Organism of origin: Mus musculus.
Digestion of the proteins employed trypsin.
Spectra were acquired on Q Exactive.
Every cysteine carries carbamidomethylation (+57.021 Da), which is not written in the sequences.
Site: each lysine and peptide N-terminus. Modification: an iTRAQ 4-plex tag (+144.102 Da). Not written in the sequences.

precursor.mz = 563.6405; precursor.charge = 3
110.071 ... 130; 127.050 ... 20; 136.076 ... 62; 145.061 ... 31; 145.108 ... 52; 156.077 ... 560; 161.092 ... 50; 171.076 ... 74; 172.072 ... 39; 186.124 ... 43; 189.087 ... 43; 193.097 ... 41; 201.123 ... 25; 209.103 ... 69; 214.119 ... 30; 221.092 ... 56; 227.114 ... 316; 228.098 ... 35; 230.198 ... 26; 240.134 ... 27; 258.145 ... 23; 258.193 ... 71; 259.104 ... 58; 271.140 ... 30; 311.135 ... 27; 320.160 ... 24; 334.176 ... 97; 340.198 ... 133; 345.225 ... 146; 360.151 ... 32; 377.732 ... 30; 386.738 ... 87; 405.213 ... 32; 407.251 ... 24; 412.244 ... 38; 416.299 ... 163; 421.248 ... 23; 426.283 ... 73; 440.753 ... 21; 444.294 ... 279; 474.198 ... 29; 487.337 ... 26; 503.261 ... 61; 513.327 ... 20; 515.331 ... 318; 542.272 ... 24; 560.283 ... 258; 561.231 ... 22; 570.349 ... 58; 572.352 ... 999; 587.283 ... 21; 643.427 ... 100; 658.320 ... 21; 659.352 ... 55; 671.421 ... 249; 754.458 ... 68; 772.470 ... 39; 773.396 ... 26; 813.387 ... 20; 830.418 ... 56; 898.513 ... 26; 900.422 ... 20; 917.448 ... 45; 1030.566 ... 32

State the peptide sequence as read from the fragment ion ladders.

Neutral precursor mass: 1687.900 Da, from m/z 563.6405 at charge 3+.

For the y series, read from the C-terminus and start from water plus a proton (19.018):
y1 156.077: +137.059 = H
y2 227.114: +71.037 = A
y3 340.198: +113.084 = L/I
y4 503.261: +163.063 = Y
y5 560.283: +57.022 = G
y6 659.352: +99.069 = V
y7 773.396: +114.044 = N
y8 830.418: +57.022 = G
y9 917.448: +87.030 = S
Intact peptide (MH+) less the final y ion: 771.46 = a gap that this step does not resolve

Here is the b series, read from the N-terminus and starting from a proton (1.007):
b1 258.193: +257.186 = L/I with the terminal +144.10
b2 345.225: +87.032 = S
b3 444.294: +99.069 = V
b4 515.331: +71.037 = A
b5 572.352: +57.021 = G
b6 671.421: +99.069 = V
b7 772.470: +101.049 = T
b? 1030.566: +258.096 = possibly E + E

So the match is ISVAGVTSGNVGYLAH, and its mass works out to 1687.902 Da. The mass differences alone cannot distinguish L from I.

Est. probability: 99%
Peaks accounted for: {"immonium H": 110.071, "internal SG-18": 127.050, "immonium Y": 136.076, "internal SG": 145.061, "cleaved tag": 145.108, "y1": 156.077, "internal TS-28": 161.092, "internal TS-18": 171.076, "internal GN": 172.072, "internal NV-28": 186.124, "internal TS": 189.087, "internal GY-28": 193.097, "internal VT": 201.123, "y2-18": 209.103, "internal NV": 214.119, "internal GY": 221.092, "y2": 227.114, "a1": 230.198, "internal SVA-18": 240.134, "internal SVA": 258.145, "b1": 258.193, "internal SGN": 259.104, "internal GNV": 271.140, "internal VGY": 320.160, "internal GYL": 334.176, "y3": 340.198, "b2": 345.225, "internal TSGN": 360.151, "internal GYLA": 405.213, "a3": 416.299, "b3-18": 426.283, "b3": 444.294, "a4": 487.337, "y4": 503.261, "b4": 515.331, "y5": 560.283, "b5": 572.352, "a6": 643.427, "y6": 659.352, "b6": 671.421, "b7-18": 754.458, "b7": 772.470, "y7": 773.396, "y8-17": 813.387, "y8": 830.418, "b9-18": 898.513, "y9-17": 900.422, "y9": 917.448, "b10": 1030.566}